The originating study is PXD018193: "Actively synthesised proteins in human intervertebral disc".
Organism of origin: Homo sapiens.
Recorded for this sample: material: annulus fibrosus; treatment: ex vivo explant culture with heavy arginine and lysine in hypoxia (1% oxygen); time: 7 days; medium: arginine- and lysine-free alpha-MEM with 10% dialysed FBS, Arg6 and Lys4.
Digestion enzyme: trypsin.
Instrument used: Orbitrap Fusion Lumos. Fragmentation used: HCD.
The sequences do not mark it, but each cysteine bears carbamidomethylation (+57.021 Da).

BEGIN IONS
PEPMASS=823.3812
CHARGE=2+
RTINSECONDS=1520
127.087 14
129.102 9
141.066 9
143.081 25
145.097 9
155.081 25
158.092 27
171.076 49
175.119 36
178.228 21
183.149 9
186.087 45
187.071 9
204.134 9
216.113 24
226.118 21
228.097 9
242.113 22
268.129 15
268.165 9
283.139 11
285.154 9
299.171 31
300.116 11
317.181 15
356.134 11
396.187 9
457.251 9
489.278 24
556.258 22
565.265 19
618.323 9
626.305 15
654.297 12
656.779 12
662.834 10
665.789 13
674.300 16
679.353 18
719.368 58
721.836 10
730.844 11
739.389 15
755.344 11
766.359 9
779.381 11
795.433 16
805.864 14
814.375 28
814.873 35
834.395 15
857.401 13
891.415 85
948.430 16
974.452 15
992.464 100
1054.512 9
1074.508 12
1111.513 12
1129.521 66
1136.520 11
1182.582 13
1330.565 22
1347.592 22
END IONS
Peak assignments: 175.119: y1+ | 489.278: y4+ | 618.323: y5+ | 719.368: y6+ | 834.395: y7+ | 891.415: y8+ | 992.464: y9+ | 1129.521: y10+ | 565.265: y10++ | 1347.592: y11+ | 674.300: y11++ | 730.844: y12++ | 766.359: y13++ | 186.087: b2+ | 299.171: b3+ | 654.297: b5+ | 755.344: b6+ | 974.452: y9-H2O+ | 1111.513: y10-H2O+ | 556.258: y10-H2O++ | 1330.565: y11-NH3+ | 665.789: y11-NH3++ | 721.836: y12-H2O++ | 158.092: a2+ | 626.305: a5+ | 814.375: parent-H2O++ | 814.873: parent-NH3++ | 356.134: internal W(diox)H
Likeliest peptide: NALW(diox)HTGDTESQVR
Estimated probability: 90%
Mods: dioxidation on W4 | Molecular formula: C68H104N22O26 | Theoretical neutral mass: 1644.7492 Da | Explained intensity: 60% | Bond coverage: 11 of 13 | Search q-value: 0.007 | Taxon: Homo sapiens | Measured neutral mass: 1644.748 Da